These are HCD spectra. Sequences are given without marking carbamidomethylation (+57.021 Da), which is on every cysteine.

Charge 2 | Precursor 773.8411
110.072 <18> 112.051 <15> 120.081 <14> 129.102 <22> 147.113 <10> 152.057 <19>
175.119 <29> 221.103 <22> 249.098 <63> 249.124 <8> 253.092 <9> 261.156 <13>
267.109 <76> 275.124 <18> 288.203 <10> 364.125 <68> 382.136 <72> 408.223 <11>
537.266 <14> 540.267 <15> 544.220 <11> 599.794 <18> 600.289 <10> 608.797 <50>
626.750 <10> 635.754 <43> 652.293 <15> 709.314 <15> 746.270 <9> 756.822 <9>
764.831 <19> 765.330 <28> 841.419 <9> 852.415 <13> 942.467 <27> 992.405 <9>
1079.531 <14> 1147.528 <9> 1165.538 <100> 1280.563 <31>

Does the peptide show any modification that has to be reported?
No, there is none to report.

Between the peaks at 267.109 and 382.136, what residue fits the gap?
The gap is 115.027, which matches aspartate (D), residue mass 115.027.

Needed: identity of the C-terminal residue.
Lysine, i.e. K.

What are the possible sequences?
EHDPSESIDEFNK, 0.99

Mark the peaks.
y10 = 1165.538 | b2 = 267.109 | b3 = 382.136 | b3-H2O = 364.125 | b2-H2O = 249.098 | y11 = 1280.563 | precursor-NH3++ = 765.330 | y1-H2O = 129.102 | precursor-H2O++ = 764.831 | imm H = 110.072 | y12++ = 709.314 | y5 = 652.293 | imm F = 120.081 | y4 = 537.266 | y7 = 852.415 | y2 = 261.156 | y3 = 408.223 | y1 = 147.113 | int(HD) = 253.092 | y10-H2O = 1147.528

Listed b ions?
b2 and b3.

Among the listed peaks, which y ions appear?
y1, y2, y3, y4, y5, y7, y10, y11 and y12.

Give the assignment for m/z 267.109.
What appears at m/z 267.109 is b2, namely the first 2 residues (EH), charge 1+.

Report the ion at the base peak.
For m/z 1165.538, the assignment is y10: the last 10 residues (PSESIDEFNK), charge 1+.